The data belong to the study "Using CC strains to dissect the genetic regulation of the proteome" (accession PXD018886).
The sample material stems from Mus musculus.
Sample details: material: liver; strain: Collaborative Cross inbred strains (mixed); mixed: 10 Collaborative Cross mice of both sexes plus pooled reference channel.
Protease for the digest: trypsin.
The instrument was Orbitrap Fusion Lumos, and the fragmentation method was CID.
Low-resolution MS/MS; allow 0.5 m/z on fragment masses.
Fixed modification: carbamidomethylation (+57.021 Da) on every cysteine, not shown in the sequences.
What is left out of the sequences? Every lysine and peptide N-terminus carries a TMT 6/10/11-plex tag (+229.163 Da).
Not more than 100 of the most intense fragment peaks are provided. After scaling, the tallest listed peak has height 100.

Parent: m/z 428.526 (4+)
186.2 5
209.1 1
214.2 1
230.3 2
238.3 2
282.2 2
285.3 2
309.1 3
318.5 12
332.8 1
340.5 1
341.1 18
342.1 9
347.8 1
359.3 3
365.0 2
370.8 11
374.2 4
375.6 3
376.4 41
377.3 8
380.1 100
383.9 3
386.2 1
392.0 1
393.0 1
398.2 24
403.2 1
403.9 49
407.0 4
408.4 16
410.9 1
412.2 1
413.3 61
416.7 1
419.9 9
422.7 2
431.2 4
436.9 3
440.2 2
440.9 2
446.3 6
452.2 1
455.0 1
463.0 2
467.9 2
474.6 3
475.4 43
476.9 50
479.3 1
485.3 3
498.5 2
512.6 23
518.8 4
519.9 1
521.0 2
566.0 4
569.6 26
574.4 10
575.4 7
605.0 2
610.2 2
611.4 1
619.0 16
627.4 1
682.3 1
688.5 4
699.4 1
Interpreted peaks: 318.5 b_4^3; 359.3 y_1-NH3; 376.4 y_1; 377.3 y_1 M+1; 380.1 y_5^2 or b_6^3; 408.4 b_3^2; 413.3 b_7^3; 475.4 y_2; 476.9 b_4^2; 512.6 b_5^2; 569.6 b_6^2; 574.4 y_3; 619.0 b_7^2; 688.5 y_4
Ranked matches:
  KLDHANVVK (high, 99%)
Modified residues: only the fixed ones; Intensity explained: 65%; Protein: Inhibitor of nuclear factor kappa-B kinase subunit alpha (Chuk, Q60680); Location: 67-75; Species: Mus musculus; Precursor neutral mass: 1710.075 Da; Order not shown by the fragments: K1-D3